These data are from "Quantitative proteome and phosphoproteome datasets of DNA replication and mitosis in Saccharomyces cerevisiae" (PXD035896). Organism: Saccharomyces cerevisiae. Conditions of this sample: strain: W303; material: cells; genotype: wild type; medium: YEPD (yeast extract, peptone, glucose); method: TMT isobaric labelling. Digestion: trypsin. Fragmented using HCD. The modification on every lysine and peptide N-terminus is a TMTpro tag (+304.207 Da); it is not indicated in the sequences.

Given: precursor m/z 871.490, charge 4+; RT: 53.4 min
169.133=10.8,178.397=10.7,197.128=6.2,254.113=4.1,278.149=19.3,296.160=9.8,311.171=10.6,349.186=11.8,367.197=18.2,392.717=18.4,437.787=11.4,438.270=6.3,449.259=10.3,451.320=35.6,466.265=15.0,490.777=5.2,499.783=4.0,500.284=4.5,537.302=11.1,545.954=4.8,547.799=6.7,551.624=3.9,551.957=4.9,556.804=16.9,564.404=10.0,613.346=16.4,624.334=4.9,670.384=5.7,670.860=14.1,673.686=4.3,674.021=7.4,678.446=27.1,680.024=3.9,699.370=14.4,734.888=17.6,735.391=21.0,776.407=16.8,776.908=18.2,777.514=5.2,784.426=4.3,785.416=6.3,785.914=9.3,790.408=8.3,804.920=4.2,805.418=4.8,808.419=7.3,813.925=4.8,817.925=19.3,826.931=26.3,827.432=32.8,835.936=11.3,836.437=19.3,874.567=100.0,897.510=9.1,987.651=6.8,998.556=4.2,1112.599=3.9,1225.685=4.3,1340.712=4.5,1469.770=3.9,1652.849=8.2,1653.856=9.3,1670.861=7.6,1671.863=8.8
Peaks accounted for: 451.320 is y1 +K | 564.404 is y2 +I | 678.446 is y3 +N | 777.514 is y4 +V | 874.567 is y5 +P | 437.787 is y5(2+) | 987.651 is y6 +I | 670.384 is b3 +VEH | 784.426 is b4 +N | 392.717 is b4(2+) | 897.510 is b5 +I | 449.259 is b5(2+) | 998.556 is b6 +T | 499.783 is b6(2+) | 1112.599 is b7 +N | 556.804 is b7(2+) | 1225.685 is b8 +I | 613.346 is b8(2+) | 1340.712 is b9 +D | 670.860 is b9(2+) | 699.370 is b10(2+) +G | 734.888 is b11(2+) +A | 785.416 is b12(2+) +T | 1670.861 is b13 +T | 835.936 is b13(2+) | 490.777 is b6-18(2+) | 547.799 is b7-18(2+) | 776.407 is b12-18(2+) | 1652.849 is b13-18 | 826.931 is b13-18(2+) | 169.133 is PV-28 internal | 197.128 is PV internal | 278.149 is TPP-18 internal | 296.160 is TPP internal | 311.171 is PVN internal | 367.197 is PPTA internal | 466.265 is PPTAV internal | 537.302 is PPTAVA internal | 500.284 is b6(2+) isotope | 735.391 is b11(2+) isotope | 776.908 is b12-18(2+) isotope | 785.914 is b12(2+) isotope | 827.432 is b13-18(2+) isotope | 836.437 is b13(2+) isotope | 1653.856 is b13-18 isotope | 1671.863 is b13 isotope
Match: VEHNITNIDGATTPPTAVASTTIPVNIK (very high, 99%)
Chemical formula: C141[13C]14H258N36[15N]4O49 | Explained intensity: 85% | Bonds covered: 17 of 27 | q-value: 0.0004 | Protein: Protein STB3 (STB3, Q12427) | Precursor neutral mass: 3481.931 Da